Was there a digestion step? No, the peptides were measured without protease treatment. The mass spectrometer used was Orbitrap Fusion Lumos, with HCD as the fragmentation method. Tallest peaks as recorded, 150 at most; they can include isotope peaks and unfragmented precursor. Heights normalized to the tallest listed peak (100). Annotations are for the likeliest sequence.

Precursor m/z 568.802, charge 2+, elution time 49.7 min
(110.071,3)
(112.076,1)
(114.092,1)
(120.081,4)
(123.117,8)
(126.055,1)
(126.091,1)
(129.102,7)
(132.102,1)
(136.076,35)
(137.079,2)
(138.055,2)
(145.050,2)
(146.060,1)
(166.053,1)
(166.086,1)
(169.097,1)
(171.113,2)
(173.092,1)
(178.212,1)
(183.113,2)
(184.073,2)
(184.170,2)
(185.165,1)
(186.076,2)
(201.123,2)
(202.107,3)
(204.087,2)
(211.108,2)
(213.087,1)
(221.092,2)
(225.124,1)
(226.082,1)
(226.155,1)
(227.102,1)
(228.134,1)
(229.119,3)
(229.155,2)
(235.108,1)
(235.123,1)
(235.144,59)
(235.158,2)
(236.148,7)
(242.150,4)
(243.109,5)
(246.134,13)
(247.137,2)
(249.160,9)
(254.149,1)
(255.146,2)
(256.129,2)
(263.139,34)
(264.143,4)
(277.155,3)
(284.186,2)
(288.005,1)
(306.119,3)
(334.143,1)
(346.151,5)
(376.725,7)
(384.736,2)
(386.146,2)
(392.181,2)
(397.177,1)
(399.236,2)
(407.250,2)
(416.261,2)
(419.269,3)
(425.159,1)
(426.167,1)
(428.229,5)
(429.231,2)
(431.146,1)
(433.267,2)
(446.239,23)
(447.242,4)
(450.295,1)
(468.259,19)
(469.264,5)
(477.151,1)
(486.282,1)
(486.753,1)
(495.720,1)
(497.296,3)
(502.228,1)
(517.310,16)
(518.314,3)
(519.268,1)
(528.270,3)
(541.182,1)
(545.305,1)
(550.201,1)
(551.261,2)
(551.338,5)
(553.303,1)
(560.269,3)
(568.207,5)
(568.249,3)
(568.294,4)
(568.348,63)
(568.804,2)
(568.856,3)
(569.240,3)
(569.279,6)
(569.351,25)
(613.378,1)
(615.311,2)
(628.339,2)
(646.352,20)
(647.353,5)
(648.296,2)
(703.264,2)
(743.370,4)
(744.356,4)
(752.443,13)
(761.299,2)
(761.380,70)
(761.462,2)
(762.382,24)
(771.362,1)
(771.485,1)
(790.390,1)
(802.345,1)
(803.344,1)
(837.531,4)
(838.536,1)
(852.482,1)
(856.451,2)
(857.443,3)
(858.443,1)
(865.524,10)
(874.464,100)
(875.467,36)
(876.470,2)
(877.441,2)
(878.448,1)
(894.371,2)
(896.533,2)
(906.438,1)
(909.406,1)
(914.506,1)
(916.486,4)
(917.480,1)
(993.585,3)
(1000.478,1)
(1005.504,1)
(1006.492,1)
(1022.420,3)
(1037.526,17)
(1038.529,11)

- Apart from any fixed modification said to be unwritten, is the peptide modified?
  None.

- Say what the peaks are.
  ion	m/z
y1	132.102
y3	416.261
y4	517.310
y5	646.352
y6	761.380
y7	874.464
y8	1037.526
y8++	519.268
b2	263.139
b7	877.441
b8	1005.504
y1-H2O	114.092
y2-H2O	242.150
y3-NH3	399.236
y5-H2O	628.339
y6-H2O	743.370
y6-NH3	744.356
y7-H2O	856.451
y7-NH3	857.443
a2	235.144
p++	568.804
internal ID-CO	201.123
internal ID	229.119
internal YI-CO	249.160
internal YI	277.155
internal YID	392.181
internal DETR	502.228
immonium Y	136.076
immonium Y 13C	137.079
a2 13C	236.148
b2 13C	264.143
y4 13C	518.314
y5 13C	647.353
y6 13C	762.382
y7-NH3 13C	858.443
y7 13C	875.467
y7 13C2	876.470
b7 13C	878.448
y8 13C	1038.529

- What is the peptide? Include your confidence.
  {"VYIDETRQI": "99%"}

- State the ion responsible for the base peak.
  At m/z 874.464 the ion is y7, which denotes the last 7 residues (IDETRQI), charge 1+.

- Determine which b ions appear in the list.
  b2, b7 and b8.

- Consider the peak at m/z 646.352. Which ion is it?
  The identity of the m/z 646.352 peak is y5: the last 5 residues (ETRQI), charge 1+.

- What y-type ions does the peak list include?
  y1, y3, y4, y5, y6, y7 and y8.